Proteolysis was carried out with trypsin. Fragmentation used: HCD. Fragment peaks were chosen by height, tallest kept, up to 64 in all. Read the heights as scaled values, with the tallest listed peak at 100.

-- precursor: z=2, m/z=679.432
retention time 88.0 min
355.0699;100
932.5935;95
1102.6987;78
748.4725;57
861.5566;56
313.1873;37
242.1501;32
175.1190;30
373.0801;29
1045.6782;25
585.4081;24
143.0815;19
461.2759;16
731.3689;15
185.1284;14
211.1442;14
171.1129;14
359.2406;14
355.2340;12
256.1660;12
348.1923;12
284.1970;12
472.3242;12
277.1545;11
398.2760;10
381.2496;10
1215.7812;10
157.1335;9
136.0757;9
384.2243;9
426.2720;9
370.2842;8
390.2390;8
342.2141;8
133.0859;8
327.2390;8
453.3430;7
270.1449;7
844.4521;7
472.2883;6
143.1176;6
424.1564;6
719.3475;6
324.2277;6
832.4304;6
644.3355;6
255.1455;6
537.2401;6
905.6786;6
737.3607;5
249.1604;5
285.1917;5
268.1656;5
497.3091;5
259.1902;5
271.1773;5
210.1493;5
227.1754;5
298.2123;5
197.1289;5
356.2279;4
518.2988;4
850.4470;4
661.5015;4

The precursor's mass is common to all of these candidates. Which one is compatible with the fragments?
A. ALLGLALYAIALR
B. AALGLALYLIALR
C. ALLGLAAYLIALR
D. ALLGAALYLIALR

B.

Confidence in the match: 99%
Peak annotations: 175.1190 [y1]; 359.2406 [y3]; 472.3242 [y4]; 585.4081 [y5]; 748.4725 [y6]; 861.5566 [y7]; 932.5935 [y8]; 1045.6782 [y9]; 1102.6987 [y10]; 1215.7812 [y11]; 143.0815 [b2]; 256.1660 [b3]; 313.1873 [b4]; 426.2720 [b5]; 497.3091 [b6]; 271.1773 [y2-NH3]; 342.2141 [y3-NH3]; 285.1917 [a4]; 398.2760 [a5]; 143.1176 [int. LG-CO]; 157.1335 [int. AL-CO]; 171.1129 [int. LG]; 185.1284 [int. AL]; 227.1754 [int. LI]; 242.1501 [int. ALG]; 249.1604 [int. LY-CO]; 277.1545 [int. LY]; 284.1970 [int. LGL]; 298.2123 [int. LAL]; 348.1923 [int. ALY]; 355.2340 [int. ALGL]; 390.2390 [int. LYL]; 461.2759 [int. LALY]; 136.0757 [imm Y]